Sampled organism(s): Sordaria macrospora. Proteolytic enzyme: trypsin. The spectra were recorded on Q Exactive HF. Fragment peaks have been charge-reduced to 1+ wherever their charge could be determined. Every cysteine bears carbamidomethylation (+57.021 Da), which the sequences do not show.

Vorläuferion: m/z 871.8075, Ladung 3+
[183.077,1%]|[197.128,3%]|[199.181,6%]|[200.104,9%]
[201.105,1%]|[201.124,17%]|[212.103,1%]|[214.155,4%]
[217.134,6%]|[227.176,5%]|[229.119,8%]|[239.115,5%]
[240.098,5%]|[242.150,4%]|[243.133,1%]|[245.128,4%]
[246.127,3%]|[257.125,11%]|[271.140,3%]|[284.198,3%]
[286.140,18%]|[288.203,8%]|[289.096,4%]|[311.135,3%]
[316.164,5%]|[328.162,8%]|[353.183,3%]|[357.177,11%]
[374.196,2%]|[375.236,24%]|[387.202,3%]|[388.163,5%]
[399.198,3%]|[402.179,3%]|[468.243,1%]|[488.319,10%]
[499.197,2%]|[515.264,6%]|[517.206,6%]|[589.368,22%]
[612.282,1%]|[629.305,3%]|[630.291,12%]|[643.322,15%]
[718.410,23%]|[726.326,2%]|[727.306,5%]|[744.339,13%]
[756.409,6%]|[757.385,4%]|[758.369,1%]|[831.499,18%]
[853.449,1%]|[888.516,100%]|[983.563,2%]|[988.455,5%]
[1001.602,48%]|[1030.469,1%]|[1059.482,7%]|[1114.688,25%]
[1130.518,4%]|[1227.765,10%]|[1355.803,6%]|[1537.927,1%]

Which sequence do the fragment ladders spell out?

Precursor record: m/z 871.8075 | charge 3+ | neutral mass 2612.401 Da.

The y series goes from the C-terminus, and its starting value is water plus a proton (19.018):
y2 288.203: +269.185 = a gap, perhaps L/I + R
y3 375.236: +87.033 = S
y4 488.319: +113.083 = L/I
y5 589.368: +101.049 = T
y6 718.410: +129.042 = E
y7 831.499: +113.089 = L/I
y8 888.516: +57.017 = G
y9 1001.602: +113.086 = L/I
y10 1114.688: +113.086 = L/I
y11 1227.765: +113.077 = L/I
MH+ - last y ion: 1385.64 = an open gap

b series, N-terminal residue first, counted from a proton (1.007):
b2 229.119: +228.112 = a gap, perhaps D + L/I, or E + V, or M + P
b3 286.140: +57.021 = G
b4 357.177: +71.037 = A
b5 517.206: +160.029 = C(+57.02)
b6 630.291: +113.085 = L/I
b7 744.339: +114.048 = N
b9 988.455: +244.116 = a gap, perhaps F + P, or L/I + M
b11 1130.518: +142.063 = maybe A + A

Across the two ladders, b 1130.518 to the complement of y 1227.765: 256.13 = maybe Q + Q

Partial sequence: {228.112}GACLN{244.116}{142.063}{256.13}LLLGLETLS{269.185}. Leu and Ile weigh the same, so both are written L.

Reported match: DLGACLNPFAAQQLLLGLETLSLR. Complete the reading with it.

228.112 Da is DL, whose residues add up to 228.111.
244.116 Da is PF, whose residues add up to 244.121.
142.063 Da is AA, whose residues add up to 142.074.
256.13 Da is QQ, whose residues add up to 256.117.
269.185 Da is LR, whose residues add up to 269.185.
The whole peptide comes to 2612.400 Da, against 2612.401 measured.

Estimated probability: 99%
Peak labels: [(199.18, "int(LL-CO)"), (200.10, "int(AQ)"), (201.12, "a2"), (212.10, "int(NP)"), (214.16, "int(QL-CO)"), (217.13, "int(PF-CO)"), (227.18, "int(LL)"), (229.12, "b2"), (242.15, "int(QL)"), (243.13, "int(LE)"), (245.13, "int(PF)"), (257.13, "int(QQ)"), (271.14, "int(AAQ)"), (284.20, "int(LLG)"), (286.14, "b3"), (288.20, "y2"), (289.10, "int(GAC)"), (316.16, "int(PFA)"), (328.16, "int(AQQ)"), (357.18, "b4"), (375.24, "y3"), (387.20, "int(PFAA)"), (388.16, "int(CLN)"), (399.20, "int(AAQQ)"), (402.18, "int(LGAC)"), (488.32, "y4"), (499.20, "b5-H2O"), (515.26, "int(PFAAQ)"), (517.21, "b5"), (589.37, "y5"), (612.28, "b6-H2O"), (630.29, "b6"), (643.32, "int(PFAAQQ)"), (718.41, "y6"), (726.33, "b7-H2O"), (727.31, "b7-NH3"), (744.34, "b7"), (831.50, "y7"), (888.52, "y8"), (983.56, "y18-H2O^2"), (988.46, "b9"), (1001.60, "y9"), (1114.69, "y10"), (1130.52, "b11"), (1227.77, "y11")]